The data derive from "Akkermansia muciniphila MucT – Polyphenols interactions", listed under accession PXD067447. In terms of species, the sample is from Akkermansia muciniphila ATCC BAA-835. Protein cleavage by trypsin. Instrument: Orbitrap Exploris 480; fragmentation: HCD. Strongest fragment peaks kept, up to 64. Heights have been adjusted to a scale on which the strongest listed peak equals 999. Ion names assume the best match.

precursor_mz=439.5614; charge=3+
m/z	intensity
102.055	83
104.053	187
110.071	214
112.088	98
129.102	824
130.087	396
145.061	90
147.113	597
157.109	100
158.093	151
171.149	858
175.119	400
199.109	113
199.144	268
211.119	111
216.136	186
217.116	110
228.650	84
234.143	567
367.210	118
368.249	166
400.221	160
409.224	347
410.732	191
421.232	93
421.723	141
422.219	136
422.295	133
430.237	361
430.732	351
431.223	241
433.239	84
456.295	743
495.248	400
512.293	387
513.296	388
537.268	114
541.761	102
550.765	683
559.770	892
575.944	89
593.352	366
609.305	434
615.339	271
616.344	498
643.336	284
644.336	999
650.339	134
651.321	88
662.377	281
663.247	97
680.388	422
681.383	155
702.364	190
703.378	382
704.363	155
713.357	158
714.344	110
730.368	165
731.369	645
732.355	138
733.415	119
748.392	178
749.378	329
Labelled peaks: 175.119 is y(1) +R | 456.295 is y(4) +PIA | 228.650 is y(4)^2+ | 593.352 is y(5) +H | 680.388 is y(6) +S | 409.224 is y(7)^2+ +H | 495.248 is y(9)^2+ +GD | 559.770 is y(10)^2+ +E | 609.305 is y(11)^2+ +V | 199.144 is b(2) +VV | 157.109 is y(1)-18 | 158.093 is y(1)-17 | 662.377 is y(6)-18 | 400.221 is y(7)-18^2+ | 550.765 is y(10)-18^2+ | 171.149 is a(2) | 102.055 is immonium E | 110.071 is immonium H | 112.088 is immonium R-17
Peptide call: VVEGDHSHPIAR 99%
PTMs: none
Elemental formula: C56H89N19O18
Monoisotopic mass: 1315.6633 Da
Error: -0.7 ppm
Neutral mass: 1315.662 Da